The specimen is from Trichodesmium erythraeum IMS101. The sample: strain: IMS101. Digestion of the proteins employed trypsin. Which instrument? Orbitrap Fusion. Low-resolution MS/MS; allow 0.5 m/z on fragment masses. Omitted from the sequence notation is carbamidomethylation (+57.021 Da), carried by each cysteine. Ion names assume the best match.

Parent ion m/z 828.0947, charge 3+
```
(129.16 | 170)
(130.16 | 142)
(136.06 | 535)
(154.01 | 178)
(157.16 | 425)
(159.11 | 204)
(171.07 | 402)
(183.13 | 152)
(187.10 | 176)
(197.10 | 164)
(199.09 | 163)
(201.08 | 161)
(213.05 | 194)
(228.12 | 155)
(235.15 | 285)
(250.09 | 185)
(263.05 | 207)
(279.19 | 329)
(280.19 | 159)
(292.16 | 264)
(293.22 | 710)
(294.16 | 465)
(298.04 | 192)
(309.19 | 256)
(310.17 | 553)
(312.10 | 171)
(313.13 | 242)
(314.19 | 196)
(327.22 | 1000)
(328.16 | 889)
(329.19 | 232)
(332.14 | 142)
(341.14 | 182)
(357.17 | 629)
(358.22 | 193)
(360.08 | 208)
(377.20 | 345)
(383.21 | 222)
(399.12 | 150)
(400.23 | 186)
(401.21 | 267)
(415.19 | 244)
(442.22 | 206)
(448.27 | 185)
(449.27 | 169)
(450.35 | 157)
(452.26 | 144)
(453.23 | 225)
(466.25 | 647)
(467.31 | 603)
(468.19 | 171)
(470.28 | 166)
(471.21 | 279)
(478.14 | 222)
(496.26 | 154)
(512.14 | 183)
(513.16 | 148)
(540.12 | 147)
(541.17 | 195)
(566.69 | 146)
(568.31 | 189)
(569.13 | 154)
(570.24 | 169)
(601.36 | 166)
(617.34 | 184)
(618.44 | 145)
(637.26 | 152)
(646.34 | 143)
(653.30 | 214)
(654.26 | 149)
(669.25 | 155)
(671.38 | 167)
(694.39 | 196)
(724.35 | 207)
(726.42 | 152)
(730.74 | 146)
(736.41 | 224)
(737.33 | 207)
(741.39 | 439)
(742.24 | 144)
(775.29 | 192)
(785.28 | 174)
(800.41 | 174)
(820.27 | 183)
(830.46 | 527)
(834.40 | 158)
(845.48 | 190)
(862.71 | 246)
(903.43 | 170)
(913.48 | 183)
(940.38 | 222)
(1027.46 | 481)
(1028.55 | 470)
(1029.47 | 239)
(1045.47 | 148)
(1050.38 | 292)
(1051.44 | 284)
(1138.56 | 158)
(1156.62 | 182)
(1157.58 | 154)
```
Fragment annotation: 357.17 [y3 +PIK], 470.28 [y4 +L], 617.34 [y5 +F], 1027.46 [y9], 1156.62 [y10 +E], 263.05 [b2 +YV], 377.20 [b3 +N], 540.12 [b4 +Y], 637.26 [b5 +P], 736.41 [b6 +V], 1050.38 [b8 +WQ], 452.26 [y4-H2O], 235.15 [a2], 136.06 [Y immonium], 159.11 [W immonium], 358.22 [y3 iso1], 1157.58 [y10 iso1]
Peptide call: YVNYPVWQYLEPTPDFLPIK
Estimated probability: 99%
Also possible: n/a
Modifications: none | Monoisotopic mass: 2481.2620 Da | Precursor error: +0.1 ppm | Bonds covered: 11 of 19 | From protein: DUF427 domain-containing protein (Tery_0094, Q11A75) | Location: 98-117